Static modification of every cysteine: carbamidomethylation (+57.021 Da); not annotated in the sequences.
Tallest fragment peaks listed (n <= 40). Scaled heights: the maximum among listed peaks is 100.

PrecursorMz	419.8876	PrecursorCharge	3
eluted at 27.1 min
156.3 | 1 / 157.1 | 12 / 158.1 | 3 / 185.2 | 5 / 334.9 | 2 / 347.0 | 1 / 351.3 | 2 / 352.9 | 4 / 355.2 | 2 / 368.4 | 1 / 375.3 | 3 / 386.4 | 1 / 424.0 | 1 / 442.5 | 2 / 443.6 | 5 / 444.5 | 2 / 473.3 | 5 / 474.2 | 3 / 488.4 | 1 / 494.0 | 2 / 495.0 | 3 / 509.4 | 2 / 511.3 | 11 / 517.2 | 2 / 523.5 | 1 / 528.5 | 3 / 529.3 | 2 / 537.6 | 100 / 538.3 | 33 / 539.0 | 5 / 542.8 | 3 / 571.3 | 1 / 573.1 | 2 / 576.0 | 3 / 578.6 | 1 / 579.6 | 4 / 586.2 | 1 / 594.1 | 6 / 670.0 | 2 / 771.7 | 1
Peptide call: ALEHKNRM(+15.99)SR (prob. 95%)
Theoretical neutral mass: 1256.6408 Da
Precursor mass error: +0.1 ppm
Bond coverage: 2 of 9
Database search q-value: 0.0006
Protein's organism: Sus scrofa
Observed mass: 1256.641 Da
Annotated peaks: 157.1 is a2 or y1-18, 185.2 is b2, 537.6 is y8(2+), 594.1 is y9(2+)

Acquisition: The sample originates from Sus scrofa domesticus. Conditions of this sample: strain: Pietrain; material: epididymal spermatozoa; health: mature fertile; fraction: gel band 17; extract: SDS extraction, SDS-PAGE in-gel tryptic digest. Enzyme used for proteolysis: trypsin. Data were collected with CID fragmentation on LTQ Orbitrap Velos. Fragments were measured at unit resolution, so match them within 0.5 m/z.